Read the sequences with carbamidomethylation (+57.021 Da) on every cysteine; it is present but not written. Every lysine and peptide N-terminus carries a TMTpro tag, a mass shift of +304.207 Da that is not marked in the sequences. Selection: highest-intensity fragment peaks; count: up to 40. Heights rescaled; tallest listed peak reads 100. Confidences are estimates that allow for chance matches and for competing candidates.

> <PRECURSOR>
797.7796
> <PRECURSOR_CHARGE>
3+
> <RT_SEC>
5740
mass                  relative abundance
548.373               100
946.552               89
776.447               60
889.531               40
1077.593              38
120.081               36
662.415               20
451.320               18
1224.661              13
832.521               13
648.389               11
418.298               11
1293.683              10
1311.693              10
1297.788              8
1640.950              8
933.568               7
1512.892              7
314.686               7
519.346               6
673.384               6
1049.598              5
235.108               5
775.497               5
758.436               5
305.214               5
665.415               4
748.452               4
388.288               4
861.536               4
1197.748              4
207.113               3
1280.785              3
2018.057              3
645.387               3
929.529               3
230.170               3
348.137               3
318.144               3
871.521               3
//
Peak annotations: 451.320 -> y1, 548.373 -> y2, 662.415 -> y3, 775.497 -> y4, 832.521 -> y5, 933.568 -> y6, 418.298 -> b1, 519.346 -> b2, 648.389 -> b3, 776.447 -> b4, 889.531 -> b5, 946.552 -> b6, 1077.593 -> b7, 1224.661 -> b8, 1311.693 -> b9, 645.387 -> y3-NH3, 758.436 -> b4-H2O, 871.521 -> b5-H2O, 929.529 -> b6-NH3, 1293.683 -> b9-H2O, 748.452 -> a4, 861.536 -> a5, 1049.598 -> a7, 207.113 -> internal FS-CO, 235.108 -> internal FS, 120.081 -> immonium F, 305.214 -> whole tag
Rank 1: ITEQIGMFSFTGLNPK
Confidence: 99%
Also possible: none in contention
PTMs: only the fixed ones
Chemical formula: C97[13C]14H177N21[15N]4O30S
Monoisotopic mass: 2390.3165 Da
Mass error: +0.2 ppm
Bonds covered: 15 of 15
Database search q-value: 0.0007
Protein: Aspartate aminotransferase, cytoplasmic (Got1, P13221)
Organism: Rattus norvegicus
Measured neutral mass: 2390.317 Da
Residues the ladder does not order: none

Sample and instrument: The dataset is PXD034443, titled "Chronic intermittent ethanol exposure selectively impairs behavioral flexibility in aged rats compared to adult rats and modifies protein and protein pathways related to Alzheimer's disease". The biological source of the sample is Rattus norvegicus. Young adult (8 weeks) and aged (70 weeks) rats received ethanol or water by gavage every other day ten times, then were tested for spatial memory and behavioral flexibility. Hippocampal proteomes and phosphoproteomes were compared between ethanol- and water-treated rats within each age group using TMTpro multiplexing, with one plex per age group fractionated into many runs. The sample: material: hippocampus; time: young adult (8 weeks old at start); tmt mix: ethanol gavage and water gavage rats; fraction: 18. Proteolysis: trypsin. What were the spectra measured on? Q Exactive HF.